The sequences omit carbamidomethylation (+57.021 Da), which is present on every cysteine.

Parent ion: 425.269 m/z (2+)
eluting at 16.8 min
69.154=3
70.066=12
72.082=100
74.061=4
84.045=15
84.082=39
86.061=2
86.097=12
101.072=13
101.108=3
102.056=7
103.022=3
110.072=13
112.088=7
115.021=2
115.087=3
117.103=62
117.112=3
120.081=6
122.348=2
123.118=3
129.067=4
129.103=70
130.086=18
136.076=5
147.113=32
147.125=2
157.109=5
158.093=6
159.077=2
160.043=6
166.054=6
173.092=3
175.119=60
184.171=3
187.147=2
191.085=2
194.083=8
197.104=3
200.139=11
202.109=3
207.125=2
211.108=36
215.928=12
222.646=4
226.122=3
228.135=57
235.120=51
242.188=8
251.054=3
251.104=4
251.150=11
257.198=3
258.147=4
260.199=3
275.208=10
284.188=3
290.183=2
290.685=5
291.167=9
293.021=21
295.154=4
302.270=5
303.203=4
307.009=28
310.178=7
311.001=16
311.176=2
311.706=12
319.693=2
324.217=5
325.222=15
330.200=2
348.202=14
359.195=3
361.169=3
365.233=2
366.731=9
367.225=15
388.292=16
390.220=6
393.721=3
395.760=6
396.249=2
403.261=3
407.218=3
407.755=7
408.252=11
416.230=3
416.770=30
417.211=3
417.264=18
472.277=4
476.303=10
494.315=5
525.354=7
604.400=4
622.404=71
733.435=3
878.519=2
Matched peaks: 70.066: imm(P) | 72.082: imm(V) | 84.045: imm(Q-NH3) | 84.082: imm(K-NH3) | 86.097: imm(L/I) | 101.072: imm(Q) | 101.108: imm(K) | 110.072: imm(H) | 129.103: y1-H2O | 130.086: y1-NH3 | 147.113: y1 | 200.139: a2 | 211.108: b2-NH3 | 228.135: b2 | 257.198: y2-H2O | 275.208: y2 | 311.706: y5++ | 348.202: internal-PHL | 367.225: y6-NH3++ | 388.292: y3 | 525.354: y4 | 622.404: y5 | 733.435: y6-NH3
Candidate: VQPHLKK 0.95
PTMs: none | Elemental formula: C39H68N12O9 | Intensity explained: 49% | Bond coverage: 5 of 6 | Observed mass: 848.523 Da | Order not fixed by the main ion series: V1-Q2

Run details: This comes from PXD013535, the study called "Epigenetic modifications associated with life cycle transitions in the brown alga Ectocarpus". The sample originates from Ectocarpus siliculosus. Experimental condition: strain: Ec32; material: histones from isolated nuclei; extract: acid-extracted histones, SDS-PAGE gel band, protease digest. Digestion was done with trypsin. Mass spectrometer Q Exactive HF-X, fragmentation HCD.